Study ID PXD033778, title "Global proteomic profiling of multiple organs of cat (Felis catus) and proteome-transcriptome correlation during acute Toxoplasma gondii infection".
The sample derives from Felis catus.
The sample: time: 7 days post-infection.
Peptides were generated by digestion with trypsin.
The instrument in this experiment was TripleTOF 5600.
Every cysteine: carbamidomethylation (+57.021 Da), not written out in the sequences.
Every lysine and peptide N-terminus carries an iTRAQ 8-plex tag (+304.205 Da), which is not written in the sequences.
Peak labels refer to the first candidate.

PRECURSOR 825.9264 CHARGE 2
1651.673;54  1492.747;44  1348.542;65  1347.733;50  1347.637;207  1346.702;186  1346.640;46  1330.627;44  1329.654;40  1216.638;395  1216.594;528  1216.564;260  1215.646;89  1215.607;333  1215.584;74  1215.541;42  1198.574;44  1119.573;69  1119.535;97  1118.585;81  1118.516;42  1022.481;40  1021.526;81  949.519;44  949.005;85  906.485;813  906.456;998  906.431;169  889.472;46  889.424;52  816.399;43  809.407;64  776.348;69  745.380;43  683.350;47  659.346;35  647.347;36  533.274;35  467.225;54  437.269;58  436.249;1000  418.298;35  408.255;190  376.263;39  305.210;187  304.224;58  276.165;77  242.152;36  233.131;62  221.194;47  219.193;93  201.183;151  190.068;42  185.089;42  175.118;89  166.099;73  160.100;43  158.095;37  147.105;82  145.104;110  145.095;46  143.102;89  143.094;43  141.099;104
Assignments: 175.118 [y1 +R], 276.165 [y2 +T], 533.274 [y4 +QE], 809.407 [y6 +YL], 906.456 [y7 +P], 1215.607 [y10 +PPD], 436.249 [b1 +M], 745.380 [b4 +PPD], 1118.585 [b7 +PYL], 158.095 [y1-NH3], 889.424 [y7-NH3], 1198.574 [y10-NH3], 408.255 [a1], 305.210 [intact tag]
Peptide call: MPPDPYLQETR
Reliability: confident, 99%
PTMs: only the fixed ones
Mass error: -0.5 ppm
Matched intensity: 39%
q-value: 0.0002
Taxon: Felis catus
Measured neutral mass: 1649.838 Da